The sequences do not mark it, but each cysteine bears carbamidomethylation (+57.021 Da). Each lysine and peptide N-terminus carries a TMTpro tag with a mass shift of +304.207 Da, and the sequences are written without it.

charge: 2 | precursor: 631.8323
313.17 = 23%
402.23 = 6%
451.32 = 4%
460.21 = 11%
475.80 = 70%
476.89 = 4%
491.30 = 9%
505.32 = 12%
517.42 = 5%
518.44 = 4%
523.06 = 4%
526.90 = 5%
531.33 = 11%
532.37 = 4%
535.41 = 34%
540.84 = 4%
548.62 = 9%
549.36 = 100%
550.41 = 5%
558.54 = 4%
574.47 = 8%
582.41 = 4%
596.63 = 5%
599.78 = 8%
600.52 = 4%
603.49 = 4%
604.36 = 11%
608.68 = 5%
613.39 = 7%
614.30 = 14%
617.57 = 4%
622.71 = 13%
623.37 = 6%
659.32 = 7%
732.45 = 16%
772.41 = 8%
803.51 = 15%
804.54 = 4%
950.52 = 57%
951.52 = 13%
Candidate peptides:
#1 WLQAM[Oxidation]FF (0.99)
PTMs: oxidation on M5
Formula: C56[13C]7H88N10[15N]2O13S
Theoretical neutral mass: 1261.6490 Da
Mass error: +0.8 ppm
Intensity explained: 38%
Bonds covered: 5 of 6
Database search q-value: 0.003
Observed mass: 1261.650 Da
Order not shown by the fragments: none
Peak labels: 313.17 is y2 +FF, 460.21 is y3 +M[Oxidation], 531.33 is y4 +A, 659.32 is y5 +Q, 772.41 is y6 +L, 491.30 is b1 +W, 604.36 is b2 +L, 732.45 is b3 +Q, 803.51 is b4 +A, 950.52 is b5 +M[Oxidation], 622.71 is precursor-H2O^2, 532.37 is y4+i, 804.54 is b4+i, 951.52 is b5+i

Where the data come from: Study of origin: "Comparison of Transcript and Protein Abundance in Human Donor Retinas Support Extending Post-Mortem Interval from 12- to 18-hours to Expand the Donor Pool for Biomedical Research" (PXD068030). Material from Homo sapiens was analysed. Recorded for this sample: material: retina (macular punch inferior to fovea); mixed in multiplex: post-mortem interval 12 h and 18 h, 7 donors; fraction: high pH fraction 32% acetonitrile. Digestion enzyme: trypsin. These are CID spectra acquired on Orbitrap Eclipse. The fragment scans are low resolution (about ±0.5 m/z).